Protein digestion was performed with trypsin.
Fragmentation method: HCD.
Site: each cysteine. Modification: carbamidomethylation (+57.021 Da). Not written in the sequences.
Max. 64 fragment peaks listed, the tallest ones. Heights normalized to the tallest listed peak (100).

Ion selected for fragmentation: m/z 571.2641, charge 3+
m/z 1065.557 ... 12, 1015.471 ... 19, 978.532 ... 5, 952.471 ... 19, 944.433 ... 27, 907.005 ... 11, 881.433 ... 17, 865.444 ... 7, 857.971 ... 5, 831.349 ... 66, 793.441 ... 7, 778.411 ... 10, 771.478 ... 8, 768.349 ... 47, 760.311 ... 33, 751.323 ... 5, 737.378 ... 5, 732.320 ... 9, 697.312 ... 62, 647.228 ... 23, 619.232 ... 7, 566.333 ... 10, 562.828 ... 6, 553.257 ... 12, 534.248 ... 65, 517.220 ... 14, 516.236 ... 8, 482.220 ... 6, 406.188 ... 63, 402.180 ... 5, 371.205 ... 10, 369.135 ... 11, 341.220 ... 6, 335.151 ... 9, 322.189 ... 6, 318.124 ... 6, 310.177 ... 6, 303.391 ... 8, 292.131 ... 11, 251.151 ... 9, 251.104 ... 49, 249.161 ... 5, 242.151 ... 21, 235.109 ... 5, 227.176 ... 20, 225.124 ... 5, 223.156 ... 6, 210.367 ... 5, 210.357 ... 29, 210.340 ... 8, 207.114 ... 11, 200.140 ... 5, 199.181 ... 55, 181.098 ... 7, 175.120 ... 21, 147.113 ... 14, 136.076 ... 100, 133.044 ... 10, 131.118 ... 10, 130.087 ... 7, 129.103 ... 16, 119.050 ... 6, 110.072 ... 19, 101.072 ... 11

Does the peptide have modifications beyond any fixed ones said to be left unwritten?
No, none to report.

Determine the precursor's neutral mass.
The neutral mass is 1710.770 Da, from (m/z − 1.00728) × 3.

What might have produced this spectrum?
DYCAHLAIAYQACR
Certainty: 99%

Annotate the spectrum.
101.072 Imm-Q | 110.072 Imm-H | 133.044 Imm-C(cam) | 136.076 Imm-Y | 175.120 y1 | 207.114 int AY-CO | 223.156 int HL-CO | 235.109 int AY | 251.104 a2 | 251.151 int HL | 292.131 int YQ | 318.124 y2-NH3 | 322.189 int AHL | 335.151 y2 | 369.135 int CAH | 406.188 y3 | 482.220 int CAHL | 516.236 y4-H2O | 517.220 y4-NH3 | 534.248 y4 | 619.232 a5 | 647.228 b5 | 697.312 y5 | 732.320 a6 | 751.323 y6-NH3 | 760.311 b6 | 768.349 y6 | 831.349 b7 | 881.433 y7 | 944.433 b8 | 952.471 y8 | 1015.471 b9 | 1065.557 y9

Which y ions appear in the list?
y1, y2, y3, y4, y5, y6, y7, y8 and y9.